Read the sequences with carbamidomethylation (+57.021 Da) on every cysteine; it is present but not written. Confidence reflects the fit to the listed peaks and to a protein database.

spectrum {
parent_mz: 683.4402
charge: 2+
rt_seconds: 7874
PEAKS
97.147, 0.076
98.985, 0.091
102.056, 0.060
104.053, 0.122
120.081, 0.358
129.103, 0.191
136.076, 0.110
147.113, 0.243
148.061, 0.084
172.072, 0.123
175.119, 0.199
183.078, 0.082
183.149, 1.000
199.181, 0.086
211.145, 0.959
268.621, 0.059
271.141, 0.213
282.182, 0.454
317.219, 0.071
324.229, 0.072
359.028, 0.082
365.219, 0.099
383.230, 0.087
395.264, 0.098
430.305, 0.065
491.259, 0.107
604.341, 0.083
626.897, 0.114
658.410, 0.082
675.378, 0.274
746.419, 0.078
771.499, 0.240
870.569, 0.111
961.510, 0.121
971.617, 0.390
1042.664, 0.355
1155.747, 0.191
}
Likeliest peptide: IPLATVIEVLAVK, 99%
Mass error: +1.1 ppm
Matched intensity: 66%
Backbone bonds with an ion: 10 of 12
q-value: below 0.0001
Species: Paracoccus denitrificans
Ions assigned: 183.149 [a2]; 211.145 [b2]; 282.182 [int(PLA)]; 971.617 [y9]; 1042.664 [y10]; 147.113 [y1]; 771.499 [y7]; 129.103 [y1-H2O]; 1155.747 [y11]; 626.897 [y12++]; 870.569 [y8]; 395.264 [b4]; 383.230 [int(PLAT)]; 658.410 [y6]; 324.229 [b3]; 317.219 [y3]; 430.305 [y4]; 102.056 [imm(E)]

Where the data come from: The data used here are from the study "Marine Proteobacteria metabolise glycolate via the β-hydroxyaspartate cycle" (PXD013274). The sample originates from Paracoccus denitrificans PD1222. enzyme=trypsin. Mass spectrometer: Q Exactive.